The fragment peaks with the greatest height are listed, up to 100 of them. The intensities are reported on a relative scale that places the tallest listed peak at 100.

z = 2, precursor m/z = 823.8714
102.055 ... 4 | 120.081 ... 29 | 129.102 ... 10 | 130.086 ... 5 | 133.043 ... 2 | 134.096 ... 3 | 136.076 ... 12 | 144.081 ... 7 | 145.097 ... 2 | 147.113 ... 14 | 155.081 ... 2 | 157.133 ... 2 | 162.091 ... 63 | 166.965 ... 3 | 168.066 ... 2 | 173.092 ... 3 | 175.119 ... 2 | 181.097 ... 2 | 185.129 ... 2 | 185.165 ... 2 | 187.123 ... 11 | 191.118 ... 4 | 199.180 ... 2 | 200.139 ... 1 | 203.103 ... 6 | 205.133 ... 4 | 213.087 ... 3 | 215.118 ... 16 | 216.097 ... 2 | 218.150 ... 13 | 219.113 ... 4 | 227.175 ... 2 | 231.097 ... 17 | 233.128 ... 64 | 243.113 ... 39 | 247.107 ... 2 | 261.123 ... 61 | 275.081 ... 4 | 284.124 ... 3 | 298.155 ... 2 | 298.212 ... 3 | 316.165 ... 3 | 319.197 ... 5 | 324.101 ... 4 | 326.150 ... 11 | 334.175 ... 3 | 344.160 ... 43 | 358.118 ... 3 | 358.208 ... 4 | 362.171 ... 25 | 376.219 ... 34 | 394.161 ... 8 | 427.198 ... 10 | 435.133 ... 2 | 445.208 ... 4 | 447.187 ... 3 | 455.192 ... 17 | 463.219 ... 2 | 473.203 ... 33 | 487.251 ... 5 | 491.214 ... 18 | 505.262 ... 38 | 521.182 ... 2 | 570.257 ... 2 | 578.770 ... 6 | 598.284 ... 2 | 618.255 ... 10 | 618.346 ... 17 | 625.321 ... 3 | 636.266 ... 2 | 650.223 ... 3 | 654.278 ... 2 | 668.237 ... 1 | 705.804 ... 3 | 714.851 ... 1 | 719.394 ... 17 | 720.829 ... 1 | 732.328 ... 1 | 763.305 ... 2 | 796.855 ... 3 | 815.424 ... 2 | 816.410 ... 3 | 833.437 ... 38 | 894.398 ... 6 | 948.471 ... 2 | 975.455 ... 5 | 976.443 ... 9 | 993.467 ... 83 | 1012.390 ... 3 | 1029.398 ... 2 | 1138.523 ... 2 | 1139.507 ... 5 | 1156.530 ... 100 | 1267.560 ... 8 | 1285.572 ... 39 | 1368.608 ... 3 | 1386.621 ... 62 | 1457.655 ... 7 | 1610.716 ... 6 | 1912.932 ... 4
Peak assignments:
102.055: imm E
120.081: imm F
129.102: y1-H2O
130.086: y1-NH3
133.043: imm C(cam)
136.076: imm Y
145.097: int AT-CO
147.113: y1
155.081: int AT-H2O
162.091: a1
173.092: int AT
200.139: y2-H2O
203.103: int TE-CO
213.087: int TE-H2O
216.097: int NT
218.150: y2
231.097: int TE
233.128: a2
243.113: b2-H2O
261.123: b2
275.081: int C(+57.02)N
319.197: y3
324.101: int YC(+57.02)
334.175: a3
344.160: b3-H2O
358.208: y4-H2O
362.171: b3
376.219: y4
394.161: int TEY
463.219: a4
473.203: b4-H2O
487.251: y5-H2O
491.214: b4
505.262: y5
570.257: y10-NH3 2+
578.770: y10 2+
618.346: y6
636.266: b5-H2O
654.278: b5
719.394: y7
815.424: y8-H2O
816.410: y8-NH3
833.437: y8
975.455: y9-H2O
976.443: y9-NH3
993.467: y9
1029.398: b8
1138.523: y10-H2O
1139.507: y10-NH3
1156.530: y10
1267.560: y11-H2O
1285.572: y11
1368.608: y12-H2O
1386.621: y12
1457.655: y13
Best hit: (+42.01)-FATEYC(+57.02)NTIEGTAK
Probability correct: 0.85
Close rivals: something else [0.15]
Modifications: acetylation on the N-terminus and carbamidomethylation on C6
Chemical formula: C71H107N17O26S
Monoisotopic mass: 1645.7294 Da
Mass error: -0.7 ppm
Matched intensity: 84%
Backbone bonds with an ion: 13 of 13
Organism: Homo sapiens
Measured neutral mass: 1645.728 Da
Stretches of unproven order: none

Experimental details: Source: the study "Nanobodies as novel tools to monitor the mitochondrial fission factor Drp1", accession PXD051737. The biological source of the sample is Homo sapiens. Experimental condition: strain: HEK293; material: cell lysate pull-down (bound fraction); extract: nanotrap immunoprecipitation. For digestion, trypsin was used. Spectrometer: Q Exactive HF. Note that fragments of known charge are reported as if singly charged.